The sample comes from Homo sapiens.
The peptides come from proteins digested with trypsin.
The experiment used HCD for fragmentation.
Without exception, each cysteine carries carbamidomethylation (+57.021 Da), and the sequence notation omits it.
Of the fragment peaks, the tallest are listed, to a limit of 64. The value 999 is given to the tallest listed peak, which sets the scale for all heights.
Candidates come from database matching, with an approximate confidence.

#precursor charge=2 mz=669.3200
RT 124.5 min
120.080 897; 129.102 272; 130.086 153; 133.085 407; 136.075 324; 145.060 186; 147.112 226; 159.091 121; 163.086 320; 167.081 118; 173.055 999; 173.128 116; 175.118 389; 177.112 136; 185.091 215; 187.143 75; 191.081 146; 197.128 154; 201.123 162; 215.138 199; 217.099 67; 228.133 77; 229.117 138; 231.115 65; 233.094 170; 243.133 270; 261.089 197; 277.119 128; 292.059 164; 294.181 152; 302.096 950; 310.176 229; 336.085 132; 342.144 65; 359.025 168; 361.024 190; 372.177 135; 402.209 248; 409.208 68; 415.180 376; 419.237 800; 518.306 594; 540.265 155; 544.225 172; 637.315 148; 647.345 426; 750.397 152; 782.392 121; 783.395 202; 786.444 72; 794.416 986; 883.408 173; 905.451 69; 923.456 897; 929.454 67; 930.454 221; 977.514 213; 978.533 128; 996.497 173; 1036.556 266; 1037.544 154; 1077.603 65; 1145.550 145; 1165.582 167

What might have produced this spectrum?
#1 [Carbamyl]-EELEFEVPFR, 99%

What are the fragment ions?
y1 = 175.118 | y3 = 419.237 | y4 = 518.306 | y5 = 647.345 | y6 = 794.416 | y7 = 923.456 | y9 = 1165.582 | b1 = 173.055 | b2 = 302.096 | b3 = 415.180 | b4 = 544.225 | y3-NH3 = 402.209 | y7-H2O = 905.451 | a1 = 145.060 | int(VP) = 197.128 | int(EV-CO) = 201.123 | int(EL-CO) = 215.138 | int(EV) = 229.117 | int(EL) = 243.133 | int(EF) = 277.119 | int(ELE) = 372.177 | imm(F) = 120.080

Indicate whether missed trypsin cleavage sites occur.
There are none.

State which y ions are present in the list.
y1, y3, y4, y5, y6, y7 and y9.